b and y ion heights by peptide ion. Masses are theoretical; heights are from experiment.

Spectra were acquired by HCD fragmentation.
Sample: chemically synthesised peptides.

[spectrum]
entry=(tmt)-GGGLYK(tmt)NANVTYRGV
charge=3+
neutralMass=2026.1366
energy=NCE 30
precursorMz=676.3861
Mz=175.108 | int=5.0 | ann=y2
Mz=287.192 | int=3.0 | ann=b1
Mz=331.209 | int=3.0 | ann=y3
Mz=401.235 | int=3.0 | ann=b3
Mz=494.272 | int=3.0 | ann=y4
Mz=514.319 | int=6.0 | ann=b4
Mz=517.824 | int=18.0 | ann=b6++
Mz=574.845 | int=18.0 | ann=b7++
Mz=595.320 | int=7.0 | ann=y5
Mz=610.364 | int=20.0 | ann=b8++
Mz=667.385 | int=37.0 | ann=b9++
Mz=675.888 | int=100.0 | ann=y10++
Mz=677.382 | int=68.0 | ann=b5
Mz=694.388 | int=6.0 | ann=y6
Mz=716.919 | int=28.0 | ann=b10++
Mz=757.420 | int=6.0 | ann=y11++
Mz=767.443 | int=25.0 | ann=b11++
Mz=808.431 | int=6.0 | ann=y7
Mz=813.962 | int=3.0 | ann=y12++
Mz=842.473 | int=3.0 | ann=y13++
Mz=848.975 | int=7.0 | ann=b12++
Mz=870.983 | int=5.0 | ann=y14++
Mz=879.468 | int=5.0 | ann=y8
Mz=993.511 | int=6.0 | ann=y9

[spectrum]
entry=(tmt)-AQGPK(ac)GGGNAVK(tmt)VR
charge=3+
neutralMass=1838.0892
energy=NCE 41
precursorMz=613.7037
Mz=175.119 | int=85.0 | ann=y1
Mz=274.187 | int=15.0 | ann=y2
Mz=301.207 | int=98.0 | ann=b1
Mz=316.226 | int=5.0 | ann=y3++
Mz=365.760 | int=8.0 | ann=y4++
Mz=377.226 | int=15.0 | ann=b5++
Mz=401.279 | int=40.0 | ann=y5++
Mz=405.737 | int=11.0 | ann=b6++
Mz=429.266 | int=84.0 | ann=b2
Mz=434.248 | int=6.0 | ann=b7++
Mz=458.301 | int=18.0 | ann=y6++
Mz=486.287 | int=100.0 | ann=b3
Mz=486.811 | int=5.0 | ann=y7++
Mz=515.322 | int=11.0 | ann=y8++
Mz=543.833 | int=29.0 | ann=y9++
Mz=555.299 | int=21.0 | ann=b10++
Mz=583.340 | int=13.0 | ann=b4
Mz=628.885 | int=14.0 | ann=y10++
Mz=631.445 | int=19.0 | ann=y3
Mz=677.412 | int=48.0 | ann=y11++
Mz=705.923 | int=71.0 | ann=y12++
Mz=730.514 | int=13.0 | ann=y4
Mz=753.446 | int=41.0 | ann=b5
Mz=769.952 | int=27.0 | ann=y13++
Mz=783.462 | int=16.0 | ann=b12++
Mz=801.551 | int=11.0 | ann=y5
Mz=810.467 | int=17.0 | ann=b6
Mz=832.996 | int=26.0 | ann=b13++
Mz=867.489 | int=11.0 | ann=b7
Mz=915.594 | int=8.0 | ann=y6
Mz=924.510 | int=6.0 | ann=b8
Mz=972.615 | int=10.0 | ann=y7
Mz=1029.637 | int=23.0 | ann=y8
Mz=1038.553 | int=9.0 | ann=b9
Mz=1086.658 | int=64.0 | ann=y9
Mz=1109.590 | int=10.0 | ann=b10
Mz=1208.658 | int=7.0 | ann=b11
Mz=1256.764 | int=19.0 | ann=y10
Mz=1353.816 | int=13.0 | ann=y11
Mz=1410.838 | int=15.0 | ann=y12

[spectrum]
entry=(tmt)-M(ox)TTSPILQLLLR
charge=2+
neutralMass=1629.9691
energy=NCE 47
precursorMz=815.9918
Mz=175.119 | int=100.0 | ann=y1
Mz=288.203 | int=15.0 | ann=y2
Mz=377.206 | int=9.0 | ann=b1
Mz=401.287 | int=12.0 | ann=y3
Mz=478.253 | int=2.0 | ann=b2
Mz=514.371 | int=11.0 | ann=y4
Mz=579.301 | int=4.0 | ann=b3
Mz=642.430 | int=6.0 | ann=y5
Mz=666.333 | int=16.0 | ann=b4
Mz=755.514 | int=9.0 | ann=y6
Mz=868.598 | int=3.0 | ann=y7
Mz=876.470 | int=14.0 | ann=b6
Mz=965.651 | int=22.0 | ann=y8
Mz=989.554 | int=4.0 | ann=b7
Mz=1052.683 | int=22.0 | ann=y9
Mz=1153.730 | int=45.0 | ann=y10
Mz=1254.778 | int=12.0 | ann=y11

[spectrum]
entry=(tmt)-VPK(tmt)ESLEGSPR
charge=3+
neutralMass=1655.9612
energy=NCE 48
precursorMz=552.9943
Mz=175.119 | int=66.2 | ann=y1
Mz=272.172 | int=50.6 | ann=y2
Mz=329.239 | int=100.0 | ann=b1
Mz=359.204 | int=10.4 | ann=y3
Mz=392.278 | int=9.1 | ann=b3++
Mz=416.225 | int=87.0 | ann=y4
Mz=456.800 | int=20.8 | ann=b4++
Mz=500.316 | int=31.2 | ann=b5++
Mz=545.268 | int=13.0 | ann=y5
Mz=556.858 | int=10.4 | ann=b6++
Mz=616.346 | int=2.6 | ann=y9++
Mz=621.379 | int=10.4 | ann=b7++
Mz=649.890 | int=6.5 | ann=b8++
Mz=658.352 | int=9.1 | ann=y6
Mz=664.872 | int=27.3 | ann=y10++
Mz=745.384 | int=20.8 | ann=y7
Mz=874.427 | int=10.4 | ann=y8
Mz=1328.737 | int=5.2 | ann=y10

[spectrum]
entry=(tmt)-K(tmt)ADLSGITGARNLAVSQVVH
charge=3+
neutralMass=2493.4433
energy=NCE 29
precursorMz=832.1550
Mz=156.077 | int=100.0 | ann=y1
Mz=255.145 | int=33.3 | ann=y2
Mz=773.492 | int=13.3 | ann=b3
Mz=861.487 | int=6.7 | ann=y17++
Mz=914.046 | int=6.7 | ann=b14++
Mz=963.580 | int=20.0 | ann=b15++
Mz=1071.126 | int=33.3 | ann=b17++
Mz=1120.660 | int=60.0 | ann=b18++
Mz=1170.194 | int=80.0 | ann=b19++

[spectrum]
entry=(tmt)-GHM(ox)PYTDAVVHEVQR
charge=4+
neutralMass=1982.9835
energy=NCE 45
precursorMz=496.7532
Mz=175.119 | int=35.0 | ann=y1
Mz=212.629 | int=25.0 | ann=b2++
Mz=286.147 | int=27.0 | ann=b3++
Mz=287.192 | int=56.0 | ann=b1
Mz=303.178 | int=8.0 | ann=y2
Mz=334.677 | int=16.0 | ann=y5++
Mz=402.246 | int=21.0 | ann=y3
Mz=416.205 | int=1.0 | ann=b5++
Mz=424.251 | int=100.0 | ann=b2
Mz=524.242 | int=9.0 | ann=b7++
Mz=531.289 | int=37.0 | ann=y4
Mz=571.286 | int=19.0 | ann=b3
Mz=577.302 | int=2.0 | ann=y10++
Mz=668.339 | int=35.0 | ann=b4
Mz=767.416 | int=24.0 | ann=y6
Mz=866.484 | int=5.0 | ann=y7
Mz=937.521 | int=8.0 | ann=y8
Mz=1052.548 | int=5.0 | ann=y9
Mz=1153.596 | int=4.0 | ann=y10
Mz=1316.651 | int=2.0 | ann=b10

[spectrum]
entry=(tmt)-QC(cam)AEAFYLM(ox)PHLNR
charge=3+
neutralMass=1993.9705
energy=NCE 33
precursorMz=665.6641
Mz=120.081 | int=53.0 | ann=Imm-F
Mz=175.119 | int=9.0 | ann=y1
Mz=270.156 | int=15.0 | ann=y4++
Mz=289.162 | int=8.0 | ann=y2
Mz=318.682 | int=29.0 | ann=y5++
Mz=358.229 | int=6.0 | ann=b1
Mz=392.200 | int=6.0 | ann=y6++
Mz=402.246 | int=14.0 | ann=y3
Mz=448.742 | int=4.0 | ann=y7++
Mz=518.259 | int=9.0 | ann=b2
Mz=530.274 | int=4.0 | ann=y8++
Mz=539.305 | int=11.0 | ann=y4
Mz=589.297 | int=12.0 | ann=b3
Mz=603.808 | int=1.0 | ann=y9++
Mz=636.358 | int=100.0 | ann=y5
Mz=639.327 | int=1.0 | ann=y10++
Mz=718.339 | int=30.0 | ann=b4
Mz=783.393 | int=16.0 | ann=y6
Mz=789.376 | int=60.0 | ann=b5
Mz=896.477 | int=9.0 | ann=y7
Mz=936.445 | int=49.0 | ann=b6
Mz=1059.540 | int=4.0 | ann=y8
Mz=1099.508 | int=18.0 | ann=b7
Mz=1206.609 | int=1.0 | ann=y9
Mz=1212.592 | int=5.0 | ann=b8
Mz=1359.627 | int=2.0 | ann=b9

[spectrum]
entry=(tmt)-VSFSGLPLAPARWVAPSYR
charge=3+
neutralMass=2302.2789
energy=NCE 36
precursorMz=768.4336
Mz=175.119 | int=58.0 | ann=y1
Mz=329.239 | int=37.0 | ann=b1
Mz=338.182 | int=5.0 | ann=y2
Mz=416.271 | int=18.0 | ann=b2
Mz=517.780 | int=3.0 | ann=y8++
Mz=522.267 | int=19.0 | ann=y4
Mz=553.299 | int=1.0 | ann=y9++
Mz=563.339 | int=11.0 | ann=b3
Mz=593.304 | int=34.0 | ann=y5
Mz=601.825 | int=11.0 | ann=y10++
Mz=637.344 | int=8.0 | ann=y11++
Mz=650.371 | int=11.0 | ann=b4
Mz=692.373 | int=14.0 | ann=y6
Mz=707.393 | int=64.0 | ann=b5
Mz=713.424 | int=18.0 | ann=b12++
Mz=742.412 | int=25.0 | ann=y13++
Mz=798.954 | int=4.0 | ann=y14++
Mz=806.464 | int=4.0 | ann=b13++
Mz=820.477 | int=100.0 | ann=b6
Mz=827.465 | int=15.0 | ann=y15++
Mz=855.998 | int=16.0 | ann=b14++
Mz=870.981 | int=24.0 | ann=y16++
Mz=878.452 | int=28.0 | ann=y7
Mz=891.517 | int=29.0 | ann=b15++
Mz=917.529 | int=4.0 | ann=b7
Mz=944.515 | int=23.0 | ann=y17++
Mz=983.559 | int=20.0 | ann=b17++
Mz=988.031 | int=97.0 | ann=y18++
Mz=1030.613 | int=15.0 | ann=b8
Mz=1065.091 | int=22.0 | ann=b18++
Mz=1101.651 | int=20.0 | ann=b9
Mz=1202.643 | int=6.0 | ann=y10
Mz=1273.680 | int=3.0 | ann=y11
Mz=1483.817 | int=2.0 | ann=y13